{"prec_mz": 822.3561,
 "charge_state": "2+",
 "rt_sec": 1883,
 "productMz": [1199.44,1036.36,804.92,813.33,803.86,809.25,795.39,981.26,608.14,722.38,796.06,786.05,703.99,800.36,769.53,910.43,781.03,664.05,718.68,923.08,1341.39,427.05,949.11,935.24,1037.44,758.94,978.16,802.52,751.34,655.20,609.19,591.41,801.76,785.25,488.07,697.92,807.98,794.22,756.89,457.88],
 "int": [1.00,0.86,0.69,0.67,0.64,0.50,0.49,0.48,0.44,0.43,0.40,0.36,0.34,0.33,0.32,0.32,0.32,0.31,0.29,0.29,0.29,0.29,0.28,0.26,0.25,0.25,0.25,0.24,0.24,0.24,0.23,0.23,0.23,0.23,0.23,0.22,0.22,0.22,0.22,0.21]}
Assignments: 935.24 y(9), 1036.36 y(10) +T, 1199.44 y(11) +Y, 608.14 b(6), 1341.39 b(13), 591.41 y(11)-H2O 2+, 655.20 y(12)-H2O 2+, 427.05 b(5)-H2O, 794.22 b(8)-H2O, 813.33 precursor-H2O 2+, 609.19 b(6) 13C, 1037.44 y(10) 13C
Peptide call: GDSGQYTCQATNDVGK
Estimated probability: 80%
Neutral mass: 1642.698 Da

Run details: Peptides were produced with trypsin as the protease. Fragmentation = CID. MS2 resolution: low (0.5 m/z tolerance).